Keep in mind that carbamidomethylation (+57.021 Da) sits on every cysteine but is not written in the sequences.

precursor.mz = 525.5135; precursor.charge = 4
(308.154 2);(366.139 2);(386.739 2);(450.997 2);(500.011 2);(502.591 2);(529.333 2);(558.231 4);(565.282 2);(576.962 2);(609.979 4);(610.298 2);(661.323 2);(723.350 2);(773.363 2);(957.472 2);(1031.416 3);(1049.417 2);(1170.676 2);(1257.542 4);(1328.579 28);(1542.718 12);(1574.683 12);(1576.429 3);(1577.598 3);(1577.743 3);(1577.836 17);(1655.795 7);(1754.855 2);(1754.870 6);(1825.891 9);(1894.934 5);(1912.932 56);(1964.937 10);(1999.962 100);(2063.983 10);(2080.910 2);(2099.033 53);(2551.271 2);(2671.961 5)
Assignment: VSSAVLK[+86.0368]AAAHHYGAQCDK (very likely, 90%)
Explained intensity: 71%
Bond coverage: 8 of 18
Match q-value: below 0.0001
Taxon: Mus musculus
Stretches of unproven order: A9-K19
Assigned peaks: {"1999.962": "y18", "1912.932": "y17", "2099.033": "prec", "1328.579": "y12", "1542.718": "y13", "1825.891": "y16", "1655.795": "y14", "1754.870": "y15", "1894.934": "y17-H2O", "1257.542": "y11"}

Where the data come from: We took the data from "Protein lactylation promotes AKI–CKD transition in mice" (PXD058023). Species sampled: Mus musculus. Recorded for this sample: material: kidney. Protease used: trypsin. Instrument = timsTOF Pro. These are deconvoluted peaks, so an ion of higher charge, the precursor included, can appear at its 1+ m/z.